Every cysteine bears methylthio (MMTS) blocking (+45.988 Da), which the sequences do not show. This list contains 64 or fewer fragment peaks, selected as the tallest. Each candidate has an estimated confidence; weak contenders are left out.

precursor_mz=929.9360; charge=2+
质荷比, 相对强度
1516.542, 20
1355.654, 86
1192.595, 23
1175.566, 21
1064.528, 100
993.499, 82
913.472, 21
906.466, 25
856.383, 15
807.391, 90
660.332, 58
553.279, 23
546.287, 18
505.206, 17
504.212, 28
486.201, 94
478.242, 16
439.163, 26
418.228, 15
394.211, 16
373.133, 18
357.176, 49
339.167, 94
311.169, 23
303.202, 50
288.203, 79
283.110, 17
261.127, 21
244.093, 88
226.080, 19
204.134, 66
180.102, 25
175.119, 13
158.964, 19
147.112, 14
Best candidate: ENLM[+15.9949]YQASVFNQDVGK
Confidence in the match: 0.99
Other contenders: n/a
Theoretical neutral mass: 1857.8567 Da; Matched intensity: 78%; Cleavages seen: 14 of 15; From protein: Mitochondrial-processing peptidase subunit alpha (MAS2, P11914); Residues: 98-113; Species: Saccharomyces cerevisiae; Neutral mass: 1857.857 Da; Order taken from the database: E1-N2
Fragment annotation: 147.112 -> y1; 204.134 -> y2; 303.202 -> y3; 418.228 -> y4; 546.287 -> y5; 660.332 -> y6; 807.391 -> y7; 906.466 -> y8; 993.499 -> y9; 1064.528 -> y10; 1192.595 -> y11; 1355.654 -> y12; 244.093 -> b2; 357.176 -> b3; 504.212 -> b4; 1175.566 -> y11-NH3; 226.080 -> b2-H2O; 339.167 -> b3-H2O; 486.201 -> b4-H2O; 261.127 -> internal LM[+15.9949]; 439.163 -> internal M[+15.9949]YQ; 505.206 -> internal FNQD

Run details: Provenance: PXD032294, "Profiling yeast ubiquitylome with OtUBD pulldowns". Species of origin: Saccharomyces cerevisiae. Experimental condition: material: whole cell lysate, affinity pulldown eluate; medium: YPD; time: mid-exponential phase. Protease for the digest: trypsin. Instrument for these spectra: Q Exactive.